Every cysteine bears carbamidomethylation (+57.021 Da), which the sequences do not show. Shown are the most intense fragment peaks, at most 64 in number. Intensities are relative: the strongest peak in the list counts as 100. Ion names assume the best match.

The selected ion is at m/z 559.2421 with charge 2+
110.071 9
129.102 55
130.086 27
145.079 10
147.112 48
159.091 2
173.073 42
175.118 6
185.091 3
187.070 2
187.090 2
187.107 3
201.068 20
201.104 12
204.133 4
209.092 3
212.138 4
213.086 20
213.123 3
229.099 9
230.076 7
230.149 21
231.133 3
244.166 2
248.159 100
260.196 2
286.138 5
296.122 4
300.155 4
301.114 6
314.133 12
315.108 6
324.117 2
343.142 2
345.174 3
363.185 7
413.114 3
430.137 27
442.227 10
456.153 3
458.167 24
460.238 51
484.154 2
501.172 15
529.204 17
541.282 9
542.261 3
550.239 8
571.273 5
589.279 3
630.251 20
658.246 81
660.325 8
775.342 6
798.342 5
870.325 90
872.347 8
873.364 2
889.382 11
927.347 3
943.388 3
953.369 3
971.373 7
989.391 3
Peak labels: -
Assignment: no reliable match
Precursor neutral mass: 1116.470 Da

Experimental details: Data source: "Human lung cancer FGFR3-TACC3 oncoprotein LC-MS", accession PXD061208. Origin (species): Homo sapiens. Recorded for this sample: strain: A549; material: cell lysate immunoprecipitate; extract: anti-FLAG immunoprecipitation. The proteins were cleaved with trypsin. Precursors were fragmented using HCD; instrument: Orbitrap Exploris 480.